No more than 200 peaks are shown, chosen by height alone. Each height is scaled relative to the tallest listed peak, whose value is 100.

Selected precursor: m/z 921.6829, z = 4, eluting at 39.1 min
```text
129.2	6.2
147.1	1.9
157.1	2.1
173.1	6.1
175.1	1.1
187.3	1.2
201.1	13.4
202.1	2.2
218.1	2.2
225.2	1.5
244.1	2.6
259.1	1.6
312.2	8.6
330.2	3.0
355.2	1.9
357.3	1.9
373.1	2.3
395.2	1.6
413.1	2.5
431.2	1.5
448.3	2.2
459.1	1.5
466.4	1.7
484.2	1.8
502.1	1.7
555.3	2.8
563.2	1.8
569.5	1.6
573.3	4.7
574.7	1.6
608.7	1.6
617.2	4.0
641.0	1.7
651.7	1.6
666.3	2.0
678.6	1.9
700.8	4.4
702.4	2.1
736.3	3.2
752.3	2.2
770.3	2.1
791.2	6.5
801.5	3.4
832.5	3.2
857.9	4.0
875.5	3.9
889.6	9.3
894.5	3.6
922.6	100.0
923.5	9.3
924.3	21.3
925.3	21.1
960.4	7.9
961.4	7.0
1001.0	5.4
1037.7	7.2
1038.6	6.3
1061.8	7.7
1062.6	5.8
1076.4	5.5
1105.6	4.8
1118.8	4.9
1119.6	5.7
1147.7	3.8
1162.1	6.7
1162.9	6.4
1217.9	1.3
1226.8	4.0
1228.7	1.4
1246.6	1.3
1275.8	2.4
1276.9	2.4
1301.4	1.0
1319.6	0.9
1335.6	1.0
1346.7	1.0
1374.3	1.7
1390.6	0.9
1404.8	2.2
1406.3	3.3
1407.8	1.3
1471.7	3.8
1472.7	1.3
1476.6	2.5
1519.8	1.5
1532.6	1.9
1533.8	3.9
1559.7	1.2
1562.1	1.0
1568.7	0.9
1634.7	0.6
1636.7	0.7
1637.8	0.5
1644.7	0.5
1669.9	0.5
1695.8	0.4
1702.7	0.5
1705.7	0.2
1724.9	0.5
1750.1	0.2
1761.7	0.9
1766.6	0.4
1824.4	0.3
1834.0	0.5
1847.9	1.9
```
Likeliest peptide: AEETAALSTEKTEDTSTAPSTSAEKADGIDIDTEAK (firm)
Modified residues: none; Chemical formula: C150H247N39O68; Error: -1.2 ppm; Matched intensity: 31%; Cleavages seen: 19 of 35; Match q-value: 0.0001; Precursor neutral mass: 3682.702 Da; Order taken from the database: A1-E2, E3-A5, L7-E10, K11-T12, E13-D14, T15-T17, P19-S20, T21-A23, D27-G28, D30-I31, T33-E34
Ion assignments:
* 924.3 = y18^2
* 201.1 = b2
* 312.2 = b3-H2O
* 960.4 = y19^2
* 1037.7 = y30^3
* 791.2 = y7
* 129.2 = y1-H2O
* 173.1 = a2
* 1076.4 = y10
* 573.3 = b6
* 1226.8 = y24^2
* 1147.7 = y11
* 894.5 = y26^3
* 832.5 = y16^2
* 555.3 = b6-H2O
* 413.1 = b4-H2O
* 1476.6 = b14
* 1275.8 = y12
* 1276.9 = y12 M+1
* 1404.8 = y13
* 448.3 = y4
* 218.1 = y2
* 1847.9 = y18
* 147.1 = y1
* 484.2 = b5-H2O
* 563.2 = y5
* 502.1 = b5
* 1559.7 = b15-H2O
* 1390.6 = b28^2
* 1636.7 = a16
* 1724.9 = b34-H2O^2

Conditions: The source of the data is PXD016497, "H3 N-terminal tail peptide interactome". The biological source of the sample is Xenopus laevis. Sample details: material: egg extract; extract: biotinylated H3.3 N-terminal tail peptide pull-down, streptavidin beads. Peptides were produced with trypsin as the protease. Spectra were recorded on Orbitrap Fusion using HCD fragmentation. Fragments were measured at unit resolution, so match them within 0.5 m/z.